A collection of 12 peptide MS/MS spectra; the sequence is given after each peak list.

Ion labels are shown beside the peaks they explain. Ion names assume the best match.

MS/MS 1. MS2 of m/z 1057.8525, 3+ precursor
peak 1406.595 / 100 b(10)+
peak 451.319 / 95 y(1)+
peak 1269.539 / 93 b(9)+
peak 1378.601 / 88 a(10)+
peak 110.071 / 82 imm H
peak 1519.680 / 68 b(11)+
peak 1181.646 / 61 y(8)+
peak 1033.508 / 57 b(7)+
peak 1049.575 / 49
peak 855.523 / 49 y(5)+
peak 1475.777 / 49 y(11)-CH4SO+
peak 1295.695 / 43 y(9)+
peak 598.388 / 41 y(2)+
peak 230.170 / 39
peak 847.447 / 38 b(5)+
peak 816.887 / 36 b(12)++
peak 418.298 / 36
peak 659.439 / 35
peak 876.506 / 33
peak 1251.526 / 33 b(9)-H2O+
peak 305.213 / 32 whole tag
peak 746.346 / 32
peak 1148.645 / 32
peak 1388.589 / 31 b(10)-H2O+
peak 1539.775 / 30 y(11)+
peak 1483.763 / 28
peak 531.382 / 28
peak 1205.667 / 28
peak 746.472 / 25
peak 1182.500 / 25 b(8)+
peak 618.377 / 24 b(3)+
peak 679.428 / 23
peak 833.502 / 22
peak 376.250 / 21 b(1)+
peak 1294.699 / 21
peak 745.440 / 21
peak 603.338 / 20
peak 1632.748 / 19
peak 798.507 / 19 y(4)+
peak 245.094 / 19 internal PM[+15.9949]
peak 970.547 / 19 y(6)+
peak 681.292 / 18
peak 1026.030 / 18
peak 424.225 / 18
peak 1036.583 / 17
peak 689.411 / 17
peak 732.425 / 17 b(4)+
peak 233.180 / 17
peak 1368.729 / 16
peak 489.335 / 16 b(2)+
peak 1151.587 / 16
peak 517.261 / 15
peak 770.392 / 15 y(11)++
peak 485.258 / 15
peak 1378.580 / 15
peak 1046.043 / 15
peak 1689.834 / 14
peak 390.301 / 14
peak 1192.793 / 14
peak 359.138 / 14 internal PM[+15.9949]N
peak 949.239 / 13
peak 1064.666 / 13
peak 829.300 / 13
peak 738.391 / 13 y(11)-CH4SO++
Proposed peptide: [+304.2071]-ALENDADC[+45.9877]SHLLPM[+15.9949]NPNDGSLFK[+304.2071] - 90%
Organism: Mus musculus

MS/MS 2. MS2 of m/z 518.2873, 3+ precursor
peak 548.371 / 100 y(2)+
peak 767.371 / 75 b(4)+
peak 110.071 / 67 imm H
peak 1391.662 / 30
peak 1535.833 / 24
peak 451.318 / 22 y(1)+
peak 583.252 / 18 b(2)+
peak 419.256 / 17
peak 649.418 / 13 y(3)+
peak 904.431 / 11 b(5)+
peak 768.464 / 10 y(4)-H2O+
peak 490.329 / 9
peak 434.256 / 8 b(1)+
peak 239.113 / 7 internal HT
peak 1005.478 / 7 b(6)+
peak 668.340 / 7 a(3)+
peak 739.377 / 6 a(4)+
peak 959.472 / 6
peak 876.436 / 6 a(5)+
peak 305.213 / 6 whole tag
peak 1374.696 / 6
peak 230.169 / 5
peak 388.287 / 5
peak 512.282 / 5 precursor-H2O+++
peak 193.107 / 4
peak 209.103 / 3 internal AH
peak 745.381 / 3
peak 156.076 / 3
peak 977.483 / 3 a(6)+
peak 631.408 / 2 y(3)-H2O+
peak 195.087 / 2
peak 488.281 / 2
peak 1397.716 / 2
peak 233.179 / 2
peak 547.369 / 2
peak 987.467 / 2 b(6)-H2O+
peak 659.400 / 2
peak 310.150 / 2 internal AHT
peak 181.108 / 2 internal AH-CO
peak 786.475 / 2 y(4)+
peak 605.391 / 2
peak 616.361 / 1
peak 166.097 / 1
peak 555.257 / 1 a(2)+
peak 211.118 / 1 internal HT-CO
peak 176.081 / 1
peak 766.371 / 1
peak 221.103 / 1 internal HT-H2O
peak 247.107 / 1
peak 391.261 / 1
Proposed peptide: [+304.2071]-EC[+45.9877]LAHTPK[+304.2071] - 90%
Organism: Mus musculus

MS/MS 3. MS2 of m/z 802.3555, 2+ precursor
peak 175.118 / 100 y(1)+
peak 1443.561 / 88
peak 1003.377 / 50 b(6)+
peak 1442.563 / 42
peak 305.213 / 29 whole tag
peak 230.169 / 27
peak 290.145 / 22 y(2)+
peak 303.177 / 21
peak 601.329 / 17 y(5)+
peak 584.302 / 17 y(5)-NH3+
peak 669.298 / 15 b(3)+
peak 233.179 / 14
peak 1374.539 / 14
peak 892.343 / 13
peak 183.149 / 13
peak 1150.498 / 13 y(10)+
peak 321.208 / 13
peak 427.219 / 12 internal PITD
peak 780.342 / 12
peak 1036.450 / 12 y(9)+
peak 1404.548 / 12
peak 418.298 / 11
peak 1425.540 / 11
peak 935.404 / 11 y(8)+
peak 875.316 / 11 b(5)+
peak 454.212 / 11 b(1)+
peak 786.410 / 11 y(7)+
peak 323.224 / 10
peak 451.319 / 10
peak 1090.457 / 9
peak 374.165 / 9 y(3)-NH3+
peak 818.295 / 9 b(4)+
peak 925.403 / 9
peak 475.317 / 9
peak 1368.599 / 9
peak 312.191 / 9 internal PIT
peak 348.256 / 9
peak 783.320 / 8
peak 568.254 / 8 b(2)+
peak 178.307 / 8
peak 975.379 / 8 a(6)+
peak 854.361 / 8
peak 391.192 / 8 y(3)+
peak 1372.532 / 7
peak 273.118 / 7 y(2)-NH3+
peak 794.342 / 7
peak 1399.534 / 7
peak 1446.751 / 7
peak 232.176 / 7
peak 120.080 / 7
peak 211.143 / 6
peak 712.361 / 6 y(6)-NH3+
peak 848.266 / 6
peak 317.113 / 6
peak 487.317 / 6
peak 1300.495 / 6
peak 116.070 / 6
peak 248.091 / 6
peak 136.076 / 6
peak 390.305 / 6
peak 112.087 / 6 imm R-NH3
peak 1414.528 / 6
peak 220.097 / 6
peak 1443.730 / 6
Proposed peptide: [+304.2071]-C[+45.9877]NTC[+45.9877]GQPITDR - 90%
Organism: Mus musculus

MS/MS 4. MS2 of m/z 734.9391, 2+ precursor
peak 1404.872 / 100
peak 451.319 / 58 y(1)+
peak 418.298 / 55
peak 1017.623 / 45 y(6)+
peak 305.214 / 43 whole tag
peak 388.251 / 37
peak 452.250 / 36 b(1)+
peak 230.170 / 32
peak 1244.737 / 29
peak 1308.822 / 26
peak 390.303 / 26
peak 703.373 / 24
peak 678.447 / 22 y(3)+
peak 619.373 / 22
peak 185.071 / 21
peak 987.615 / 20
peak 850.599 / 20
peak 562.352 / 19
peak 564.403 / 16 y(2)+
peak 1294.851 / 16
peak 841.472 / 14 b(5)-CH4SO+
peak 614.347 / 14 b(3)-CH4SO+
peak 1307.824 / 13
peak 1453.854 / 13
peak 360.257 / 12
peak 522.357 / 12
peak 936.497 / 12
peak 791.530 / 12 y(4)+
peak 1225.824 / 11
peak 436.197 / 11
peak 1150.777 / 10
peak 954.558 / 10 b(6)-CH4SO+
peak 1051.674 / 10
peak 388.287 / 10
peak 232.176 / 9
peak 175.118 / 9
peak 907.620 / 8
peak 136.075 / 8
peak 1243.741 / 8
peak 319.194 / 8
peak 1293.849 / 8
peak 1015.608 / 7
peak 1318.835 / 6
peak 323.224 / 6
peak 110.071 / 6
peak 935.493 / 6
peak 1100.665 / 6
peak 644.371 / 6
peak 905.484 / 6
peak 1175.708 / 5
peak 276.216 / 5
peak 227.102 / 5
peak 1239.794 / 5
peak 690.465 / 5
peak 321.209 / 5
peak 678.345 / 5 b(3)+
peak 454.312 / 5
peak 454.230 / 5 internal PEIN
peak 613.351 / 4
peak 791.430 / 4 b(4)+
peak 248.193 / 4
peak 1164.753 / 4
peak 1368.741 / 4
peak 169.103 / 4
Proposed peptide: [+304.2071]-M[+15.9949]PEINIK[+304.2071] - 99%
Elemental formula: C53[13C]14H115N11[15N]4O18S; Share of listed intensity explained: 28%; Bonds covered: 5 of 6; Organism: Mus musculus

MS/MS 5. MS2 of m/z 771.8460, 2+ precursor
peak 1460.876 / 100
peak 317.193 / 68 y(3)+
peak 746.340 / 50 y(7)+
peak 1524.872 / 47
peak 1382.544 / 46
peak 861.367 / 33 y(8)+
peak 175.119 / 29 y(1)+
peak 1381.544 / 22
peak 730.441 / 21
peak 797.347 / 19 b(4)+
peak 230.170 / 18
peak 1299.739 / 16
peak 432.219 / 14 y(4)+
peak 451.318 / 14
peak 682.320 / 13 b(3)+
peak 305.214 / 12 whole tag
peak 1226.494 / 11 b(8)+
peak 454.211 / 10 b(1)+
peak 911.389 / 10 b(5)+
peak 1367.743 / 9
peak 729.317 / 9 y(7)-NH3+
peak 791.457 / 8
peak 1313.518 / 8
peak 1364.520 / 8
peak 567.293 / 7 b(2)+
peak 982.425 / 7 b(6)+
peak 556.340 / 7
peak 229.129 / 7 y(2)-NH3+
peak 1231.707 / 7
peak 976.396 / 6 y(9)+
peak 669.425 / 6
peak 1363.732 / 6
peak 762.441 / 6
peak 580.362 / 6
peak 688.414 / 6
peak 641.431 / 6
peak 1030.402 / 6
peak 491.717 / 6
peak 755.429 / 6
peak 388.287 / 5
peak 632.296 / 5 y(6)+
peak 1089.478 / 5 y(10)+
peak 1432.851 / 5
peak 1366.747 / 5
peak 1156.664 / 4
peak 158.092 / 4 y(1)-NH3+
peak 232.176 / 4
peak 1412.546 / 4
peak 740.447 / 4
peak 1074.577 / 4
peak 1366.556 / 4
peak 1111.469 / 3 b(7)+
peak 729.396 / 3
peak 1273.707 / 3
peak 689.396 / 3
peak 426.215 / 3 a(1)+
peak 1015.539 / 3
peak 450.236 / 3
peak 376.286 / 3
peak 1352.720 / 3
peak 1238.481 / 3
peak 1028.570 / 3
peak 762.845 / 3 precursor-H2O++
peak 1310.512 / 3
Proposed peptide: [+304.2071]-C[+45.9877]LDDNAEDAAR - 90%
Organism: Mus musculus

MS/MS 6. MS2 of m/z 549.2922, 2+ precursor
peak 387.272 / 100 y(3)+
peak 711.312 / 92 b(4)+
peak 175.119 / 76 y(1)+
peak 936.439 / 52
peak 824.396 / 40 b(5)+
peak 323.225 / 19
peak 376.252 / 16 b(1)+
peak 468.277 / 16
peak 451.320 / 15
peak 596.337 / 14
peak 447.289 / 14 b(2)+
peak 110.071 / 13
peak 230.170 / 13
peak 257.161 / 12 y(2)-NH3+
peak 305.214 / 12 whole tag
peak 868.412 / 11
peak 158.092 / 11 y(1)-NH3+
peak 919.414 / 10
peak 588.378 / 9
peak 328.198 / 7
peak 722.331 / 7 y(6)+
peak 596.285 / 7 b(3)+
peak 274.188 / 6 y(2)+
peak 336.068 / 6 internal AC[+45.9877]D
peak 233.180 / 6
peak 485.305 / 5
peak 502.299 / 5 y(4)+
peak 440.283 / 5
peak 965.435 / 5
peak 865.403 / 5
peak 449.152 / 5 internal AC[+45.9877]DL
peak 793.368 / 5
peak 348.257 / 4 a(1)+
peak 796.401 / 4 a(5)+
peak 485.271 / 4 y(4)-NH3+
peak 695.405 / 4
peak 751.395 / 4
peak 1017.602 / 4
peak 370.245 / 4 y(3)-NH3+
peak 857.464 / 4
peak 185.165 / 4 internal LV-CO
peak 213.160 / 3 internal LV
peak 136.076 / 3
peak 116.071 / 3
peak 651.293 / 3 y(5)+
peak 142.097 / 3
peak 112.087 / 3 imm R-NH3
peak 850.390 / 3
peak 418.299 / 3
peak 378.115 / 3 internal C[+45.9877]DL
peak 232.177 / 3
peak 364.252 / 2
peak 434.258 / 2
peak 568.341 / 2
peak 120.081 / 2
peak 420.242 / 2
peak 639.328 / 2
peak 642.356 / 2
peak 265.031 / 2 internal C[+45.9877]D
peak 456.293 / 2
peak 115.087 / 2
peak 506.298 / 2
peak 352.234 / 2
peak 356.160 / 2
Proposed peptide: [+304.2071]-AAC[+45.9877]DLVR - 90%
Organism: Mus musculus

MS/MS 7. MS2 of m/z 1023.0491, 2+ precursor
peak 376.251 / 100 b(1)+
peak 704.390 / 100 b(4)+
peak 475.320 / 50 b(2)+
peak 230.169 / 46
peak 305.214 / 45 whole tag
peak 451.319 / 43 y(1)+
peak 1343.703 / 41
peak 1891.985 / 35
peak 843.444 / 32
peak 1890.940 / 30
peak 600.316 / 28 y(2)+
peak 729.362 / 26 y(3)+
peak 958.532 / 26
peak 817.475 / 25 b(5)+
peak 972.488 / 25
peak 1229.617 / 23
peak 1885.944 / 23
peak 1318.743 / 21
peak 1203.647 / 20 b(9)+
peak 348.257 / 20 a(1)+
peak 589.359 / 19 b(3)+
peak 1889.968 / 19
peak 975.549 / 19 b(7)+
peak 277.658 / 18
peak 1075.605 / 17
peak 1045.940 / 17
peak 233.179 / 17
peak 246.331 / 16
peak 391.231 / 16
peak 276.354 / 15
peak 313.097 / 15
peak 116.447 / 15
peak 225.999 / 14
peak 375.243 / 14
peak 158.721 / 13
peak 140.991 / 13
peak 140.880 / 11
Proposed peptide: [+304.2071]-AVNDLGTVEIEC[+45.9877]K[+304.2071] - 90%
Organism: Mus musculus

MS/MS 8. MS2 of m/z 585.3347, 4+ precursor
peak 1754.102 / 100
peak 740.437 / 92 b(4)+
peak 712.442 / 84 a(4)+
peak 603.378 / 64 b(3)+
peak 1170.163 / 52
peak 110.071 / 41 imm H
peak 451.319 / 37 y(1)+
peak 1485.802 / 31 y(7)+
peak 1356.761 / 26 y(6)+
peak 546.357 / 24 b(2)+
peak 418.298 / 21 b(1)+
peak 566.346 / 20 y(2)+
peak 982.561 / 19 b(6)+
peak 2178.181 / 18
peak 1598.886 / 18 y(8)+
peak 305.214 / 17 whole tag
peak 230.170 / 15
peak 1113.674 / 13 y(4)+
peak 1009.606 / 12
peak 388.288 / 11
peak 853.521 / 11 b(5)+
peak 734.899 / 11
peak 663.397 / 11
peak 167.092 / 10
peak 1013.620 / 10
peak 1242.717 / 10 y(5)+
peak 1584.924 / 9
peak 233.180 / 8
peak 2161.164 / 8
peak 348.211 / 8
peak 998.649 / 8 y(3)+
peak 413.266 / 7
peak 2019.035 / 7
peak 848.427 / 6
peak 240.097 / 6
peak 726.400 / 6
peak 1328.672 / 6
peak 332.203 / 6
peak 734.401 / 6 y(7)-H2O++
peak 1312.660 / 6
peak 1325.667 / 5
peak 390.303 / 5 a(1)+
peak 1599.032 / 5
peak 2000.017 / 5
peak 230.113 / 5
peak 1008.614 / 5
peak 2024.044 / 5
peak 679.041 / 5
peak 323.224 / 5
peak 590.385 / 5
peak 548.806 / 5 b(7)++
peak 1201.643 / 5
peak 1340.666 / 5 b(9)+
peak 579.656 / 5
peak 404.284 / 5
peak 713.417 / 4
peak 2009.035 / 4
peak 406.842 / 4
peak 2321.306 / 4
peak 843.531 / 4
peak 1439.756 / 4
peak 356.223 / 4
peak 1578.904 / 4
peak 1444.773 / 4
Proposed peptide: [+304.2071]-LQGHLENEDK[+304.2071]DK[+304.2071] - 99%
Elemental formula: C83[13C]21H171N21[15N]6O32; Share of listed intensity explained: 56%; Bonds covered: 11 of 11; Organism: Mus musculus

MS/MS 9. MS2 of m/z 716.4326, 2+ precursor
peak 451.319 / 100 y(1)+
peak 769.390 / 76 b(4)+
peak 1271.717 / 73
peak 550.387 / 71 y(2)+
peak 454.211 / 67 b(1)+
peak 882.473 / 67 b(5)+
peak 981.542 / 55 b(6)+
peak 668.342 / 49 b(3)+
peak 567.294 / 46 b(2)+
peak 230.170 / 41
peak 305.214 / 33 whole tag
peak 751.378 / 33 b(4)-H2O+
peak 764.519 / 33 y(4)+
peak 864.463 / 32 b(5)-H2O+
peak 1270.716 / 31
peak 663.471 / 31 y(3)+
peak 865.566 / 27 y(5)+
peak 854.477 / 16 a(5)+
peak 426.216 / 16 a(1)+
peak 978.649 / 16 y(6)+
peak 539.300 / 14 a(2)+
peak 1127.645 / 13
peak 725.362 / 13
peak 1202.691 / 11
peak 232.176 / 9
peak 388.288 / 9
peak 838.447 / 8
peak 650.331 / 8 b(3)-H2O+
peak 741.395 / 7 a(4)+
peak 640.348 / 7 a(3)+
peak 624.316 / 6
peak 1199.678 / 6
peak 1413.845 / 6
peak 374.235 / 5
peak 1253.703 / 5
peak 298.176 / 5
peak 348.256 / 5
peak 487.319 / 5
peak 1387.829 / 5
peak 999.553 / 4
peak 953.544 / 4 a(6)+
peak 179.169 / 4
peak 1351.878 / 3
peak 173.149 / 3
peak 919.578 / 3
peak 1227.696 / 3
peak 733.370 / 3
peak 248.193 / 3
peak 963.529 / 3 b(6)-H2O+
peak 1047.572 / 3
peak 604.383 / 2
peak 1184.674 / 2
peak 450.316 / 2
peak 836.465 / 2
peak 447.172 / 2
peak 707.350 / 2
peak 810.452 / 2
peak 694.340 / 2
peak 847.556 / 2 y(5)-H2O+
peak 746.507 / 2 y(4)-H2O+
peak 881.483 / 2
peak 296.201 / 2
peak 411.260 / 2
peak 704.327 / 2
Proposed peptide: [+304.2071]-C[+45.9877]LTTIVK[+304.2071] - 90%
Organism: Mus musculus

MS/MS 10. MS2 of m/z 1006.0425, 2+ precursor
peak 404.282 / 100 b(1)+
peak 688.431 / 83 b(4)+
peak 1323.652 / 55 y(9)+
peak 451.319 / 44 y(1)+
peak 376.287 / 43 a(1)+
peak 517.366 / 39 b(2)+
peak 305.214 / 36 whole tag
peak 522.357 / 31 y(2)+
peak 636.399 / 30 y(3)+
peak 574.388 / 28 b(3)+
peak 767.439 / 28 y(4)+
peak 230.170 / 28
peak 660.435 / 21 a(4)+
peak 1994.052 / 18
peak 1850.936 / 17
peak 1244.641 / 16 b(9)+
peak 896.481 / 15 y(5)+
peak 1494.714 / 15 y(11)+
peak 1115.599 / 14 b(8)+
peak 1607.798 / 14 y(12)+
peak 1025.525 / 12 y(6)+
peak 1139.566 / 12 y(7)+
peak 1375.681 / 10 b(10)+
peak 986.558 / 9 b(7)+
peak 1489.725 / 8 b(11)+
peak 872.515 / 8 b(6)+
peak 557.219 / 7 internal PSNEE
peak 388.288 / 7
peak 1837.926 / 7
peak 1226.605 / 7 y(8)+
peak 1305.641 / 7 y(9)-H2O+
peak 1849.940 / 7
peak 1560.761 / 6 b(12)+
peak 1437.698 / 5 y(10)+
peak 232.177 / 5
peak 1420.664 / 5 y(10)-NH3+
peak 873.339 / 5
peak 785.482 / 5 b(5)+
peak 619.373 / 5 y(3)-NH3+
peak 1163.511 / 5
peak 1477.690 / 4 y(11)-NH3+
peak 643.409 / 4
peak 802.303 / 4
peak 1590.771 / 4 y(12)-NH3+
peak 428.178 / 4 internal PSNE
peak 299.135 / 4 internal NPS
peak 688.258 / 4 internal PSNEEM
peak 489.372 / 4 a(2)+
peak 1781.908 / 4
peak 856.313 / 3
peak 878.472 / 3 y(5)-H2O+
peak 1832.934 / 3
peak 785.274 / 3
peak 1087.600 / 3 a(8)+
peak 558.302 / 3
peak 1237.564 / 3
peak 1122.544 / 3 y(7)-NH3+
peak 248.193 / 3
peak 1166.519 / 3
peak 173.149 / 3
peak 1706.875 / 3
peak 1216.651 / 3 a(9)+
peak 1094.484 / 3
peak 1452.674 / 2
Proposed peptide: [+304.2071]-VLGNPSNEEMNAK[+304.2071] - 99%
Elemental formula: C73[13C]14H145N19[15N]4O28S; Share of listed intensity explained: 84%; Bonds covered: 12 of 12; Organism: Mus musculus

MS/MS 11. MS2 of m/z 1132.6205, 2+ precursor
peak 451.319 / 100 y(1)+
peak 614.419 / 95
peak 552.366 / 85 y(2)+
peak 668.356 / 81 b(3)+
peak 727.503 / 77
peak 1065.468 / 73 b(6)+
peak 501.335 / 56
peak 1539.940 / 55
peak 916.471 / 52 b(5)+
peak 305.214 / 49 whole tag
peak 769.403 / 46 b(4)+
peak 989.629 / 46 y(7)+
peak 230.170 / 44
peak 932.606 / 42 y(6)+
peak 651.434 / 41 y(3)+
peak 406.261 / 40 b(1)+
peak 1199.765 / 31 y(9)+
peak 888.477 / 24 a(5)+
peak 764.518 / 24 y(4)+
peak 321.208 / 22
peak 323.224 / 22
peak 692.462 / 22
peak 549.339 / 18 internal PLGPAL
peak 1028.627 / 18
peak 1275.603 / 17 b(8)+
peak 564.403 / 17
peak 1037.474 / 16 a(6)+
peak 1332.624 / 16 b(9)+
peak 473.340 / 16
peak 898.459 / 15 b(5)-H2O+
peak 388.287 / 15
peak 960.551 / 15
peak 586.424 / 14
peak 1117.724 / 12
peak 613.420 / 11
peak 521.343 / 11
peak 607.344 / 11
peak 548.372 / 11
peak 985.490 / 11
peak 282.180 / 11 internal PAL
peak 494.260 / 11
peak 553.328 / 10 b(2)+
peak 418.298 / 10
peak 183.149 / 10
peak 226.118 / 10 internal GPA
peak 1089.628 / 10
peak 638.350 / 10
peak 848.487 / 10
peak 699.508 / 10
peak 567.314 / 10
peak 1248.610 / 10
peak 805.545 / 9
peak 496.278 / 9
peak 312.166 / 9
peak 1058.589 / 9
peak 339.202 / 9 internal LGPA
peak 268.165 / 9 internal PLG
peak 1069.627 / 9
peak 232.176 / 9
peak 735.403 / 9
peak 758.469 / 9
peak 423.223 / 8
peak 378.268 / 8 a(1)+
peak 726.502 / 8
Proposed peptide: [+304.2071]-TFDTFC[+45.9877]PLGPALVTK[+304.2071] - 90%
Organism: Mus musculus

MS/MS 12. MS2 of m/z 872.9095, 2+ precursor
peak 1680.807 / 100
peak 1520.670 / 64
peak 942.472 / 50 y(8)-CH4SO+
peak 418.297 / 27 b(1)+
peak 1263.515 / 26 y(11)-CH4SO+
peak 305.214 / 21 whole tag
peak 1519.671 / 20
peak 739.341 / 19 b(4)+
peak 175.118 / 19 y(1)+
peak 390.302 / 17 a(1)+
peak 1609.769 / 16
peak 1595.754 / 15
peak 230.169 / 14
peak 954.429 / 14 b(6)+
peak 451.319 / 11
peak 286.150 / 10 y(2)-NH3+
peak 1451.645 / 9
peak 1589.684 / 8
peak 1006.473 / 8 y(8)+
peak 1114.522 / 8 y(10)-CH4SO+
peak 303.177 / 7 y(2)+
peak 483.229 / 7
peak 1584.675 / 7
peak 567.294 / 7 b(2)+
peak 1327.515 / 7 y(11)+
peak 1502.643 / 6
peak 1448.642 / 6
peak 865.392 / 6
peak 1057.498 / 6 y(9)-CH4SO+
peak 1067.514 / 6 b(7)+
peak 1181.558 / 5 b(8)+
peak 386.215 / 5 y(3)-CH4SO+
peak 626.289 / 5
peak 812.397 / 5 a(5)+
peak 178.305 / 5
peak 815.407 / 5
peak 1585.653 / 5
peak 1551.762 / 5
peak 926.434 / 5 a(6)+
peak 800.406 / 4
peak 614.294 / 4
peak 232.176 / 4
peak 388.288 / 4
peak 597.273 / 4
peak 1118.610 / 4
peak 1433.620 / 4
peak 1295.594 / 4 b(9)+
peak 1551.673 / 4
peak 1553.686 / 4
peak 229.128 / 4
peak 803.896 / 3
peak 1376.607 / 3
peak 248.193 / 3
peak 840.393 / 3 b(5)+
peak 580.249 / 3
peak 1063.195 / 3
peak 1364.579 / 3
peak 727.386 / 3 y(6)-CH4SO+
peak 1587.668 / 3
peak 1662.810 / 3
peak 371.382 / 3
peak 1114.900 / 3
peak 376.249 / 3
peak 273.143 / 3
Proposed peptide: [+304.2071]-LC[+45.9877]GDTNLNNM[+15.9949]QR - 90%
Organism: Mus musculus

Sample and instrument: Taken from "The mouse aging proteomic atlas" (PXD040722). Sample: Mus musculus. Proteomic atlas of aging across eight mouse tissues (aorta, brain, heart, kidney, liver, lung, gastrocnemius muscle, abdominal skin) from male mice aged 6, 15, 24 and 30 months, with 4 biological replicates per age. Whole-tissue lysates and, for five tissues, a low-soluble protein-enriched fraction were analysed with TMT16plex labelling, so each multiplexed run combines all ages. Digest: trypsin. Measurements were performed with Orbitrap Fusion Lumos as the instrument.